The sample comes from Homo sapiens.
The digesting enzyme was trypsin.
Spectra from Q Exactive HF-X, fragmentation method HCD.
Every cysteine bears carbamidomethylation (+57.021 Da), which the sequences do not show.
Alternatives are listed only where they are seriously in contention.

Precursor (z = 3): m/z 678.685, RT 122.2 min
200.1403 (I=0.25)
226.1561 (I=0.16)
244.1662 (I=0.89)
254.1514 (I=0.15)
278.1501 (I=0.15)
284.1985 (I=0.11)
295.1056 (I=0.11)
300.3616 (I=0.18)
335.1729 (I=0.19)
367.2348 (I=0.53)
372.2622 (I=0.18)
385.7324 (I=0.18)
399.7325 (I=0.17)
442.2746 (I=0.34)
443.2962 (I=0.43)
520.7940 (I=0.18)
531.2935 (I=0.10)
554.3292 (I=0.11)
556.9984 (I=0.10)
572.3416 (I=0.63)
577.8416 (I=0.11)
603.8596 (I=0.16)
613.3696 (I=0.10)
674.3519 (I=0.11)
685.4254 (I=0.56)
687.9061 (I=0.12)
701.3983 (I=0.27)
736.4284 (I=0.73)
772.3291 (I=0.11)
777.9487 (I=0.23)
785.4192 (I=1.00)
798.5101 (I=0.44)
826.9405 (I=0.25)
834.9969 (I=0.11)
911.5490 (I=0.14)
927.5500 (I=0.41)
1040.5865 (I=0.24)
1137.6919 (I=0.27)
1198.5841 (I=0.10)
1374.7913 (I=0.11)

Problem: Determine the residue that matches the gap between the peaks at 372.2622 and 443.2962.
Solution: The match is alanine (A): gap 71.0340, residue mass 71.0371.

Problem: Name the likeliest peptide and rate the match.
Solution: GLLT(ph)PPAS(ph)PLELLEAKPK
Match confidence: almost certain

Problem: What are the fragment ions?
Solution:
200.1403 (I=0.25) int(AK)
226.1561 (I=0.16) y2-H2O
244.1662 (I=0.89) y2
254.1514 (I=0.15) none
278.1501 (I=0.15) none
284.1985 (I=0.11) b3
295.1056 (I=0.11) int(LT(ph))
300.3616 (I=0.18) none
335.1729 (I=0.19) none
367.2348 (I=0.53) b4-H3PO4
372.2622 (I=0.18) y3
385.7324 (I=0.18) none
399.7325 (I=0.17) none
442.2746 (I=0.34) none
443.2962 (I=0.43) y4
520.7940 (I=0.18) none
531.2935 (I=0.10) none
554.3292 (I=0.11) y5-H2O
556.9984 (I=0.10) none
572.3416 (I=0.63) y5
577.8416 (I=0.11) none
603.8596 (I=0.16) y11-H3PO4^2
613.3696 (I=0.10) none
674.3519 (I=0.11) none
685.4254 (I=0.56) y6
687.9061 (I=0.12) y13-H3PO4^2
701.3983 (I=0.27) none
736.4284 (I=0.73) y14-H3PO4^2
772.3291 (I=0.11) none
777.9487 (I=0.23) none
785.4192 (I=1.00) y14^2
798.5101 (I=0.44) y7
826.9405 (I=0.25) y15-H3PO4^2
834.9969 (I=0.11) none
911.5490 (I=0.14) none
927.5500 (I=0.41) y8
1040.5865 (I=0.24) none
1137.6919 (I=0.27) y10
1198.5841 (I=0.10) none
1374.7913 (I=0.11) y13-H3PO4

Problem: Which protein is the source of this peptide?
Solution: Krueppel-like factor 2 (KLF2, Q9Y5W3), residues 241 to 258.

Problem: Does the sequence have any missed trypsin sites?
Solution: There are none.

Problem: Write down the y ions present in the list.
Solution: y2, y3, y4, y5, y6, y7, y8, y10 and y14.